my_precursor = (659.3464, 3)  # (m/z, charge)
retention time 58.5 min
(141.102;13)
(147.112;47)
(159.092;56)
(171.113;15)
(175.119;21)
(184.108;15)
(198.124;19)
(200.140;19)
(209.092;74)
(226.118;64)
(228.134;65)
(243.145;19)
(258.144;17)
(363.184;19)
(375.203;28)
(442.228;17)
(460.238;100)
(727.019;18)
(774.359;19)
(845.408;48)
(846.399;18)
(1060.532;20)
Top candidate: NKINLFWSKANAEPSEK
Probability: 90%
Formula: C89H138N24O27
Precursor mass error: +0.5 ppm
Cleavages seen: 7 of 16
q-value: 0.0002
From protein: CD109 antigen (CD109, A0A3Q2H3X2)
Measured neutral mass: 1975.017 Da
Peaks accounted for:
(141.102;13) [unassigned]
(147.112;47) [y1+]
(159.092;56) [imm W]
(171.113;15) [unassigned]
(175.119;21) [unassigned]
(184.108;15) [unassigned]
(198.124;19) [unassigned]
(200.140;19) [internal KA]
(209.092;74) [unassigned]
(226.118;64) [b2-NH3+]
(228.134;65) [internal IN]
(243.145;19) [b2+]
(258.144;17) [y2-H2O+]
(363.184;19) [y3+]
(375.203;28) [internal NLF]
(442.228;17) [y4-H2O+]
(460.238;100) [y4+]
(727.019;18) [unassigned]
(774.359;19) [y7+]
(845.408;48) [y8+]
(846.399;18) [unassigned]
(1060.532;20) [y10+]

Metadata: Derived from Equus caballus. Digestion enzyme: trypsin. For these spectra the fragmentation method was HCD.